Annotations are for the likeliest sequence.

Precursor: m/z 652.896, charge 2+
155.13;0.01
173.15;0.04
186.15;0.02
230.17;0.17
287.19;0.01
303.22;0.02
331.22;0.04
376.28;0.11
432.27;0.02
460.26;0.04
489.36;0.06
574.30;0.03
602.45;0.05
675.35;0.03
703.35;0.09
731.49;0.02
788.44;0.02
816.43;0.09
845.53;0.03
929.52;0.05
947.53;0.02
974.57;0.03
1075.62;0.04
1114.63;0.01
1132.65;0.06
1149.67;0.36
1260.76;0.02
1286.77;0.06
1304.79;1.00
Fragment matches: 230.17 is tag ion | 303.22 is a1+ | 331.22 is b1+ | 376.28 is y1+ | 432.27 is a2+ | 460.26 is b2+ | 489.36 is y2+ | 574.30 is b3+ | 602.45 is y3+ | 675.35 is a4+ | 703.35 is b4+ | 731.49 is y4+ | 788.44 is a5+ | 816.43 is b5+ | 845.53 is y5+ | 929.52 is b6+ | 974.57 is y6+ | 1304.79 is precursor+
Candidates:
1) (tmt)-TENELLK(tmt)	99%
Calculated mass: 1303.7753 Da
Share of listed intensity explained: 74%
Protein: DNA-directed RNA polymerase subunit alpha (rpoA, Q0K645)
Residues: 283-289
Protein's organism: Cupriavidus necator
Neutral mass: 1303.777 Da

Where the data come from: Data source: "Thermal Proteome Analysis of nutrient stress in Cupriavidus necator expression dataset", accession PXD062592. Organism of origin: Cupriavidus necator H16. Sample details: strain: H16; material: cells. Protease for the digest: trypsin. Instrument for these spectra: Q Exactive. Fragments with a clear isotope pattern were recalculated as singly charged ions.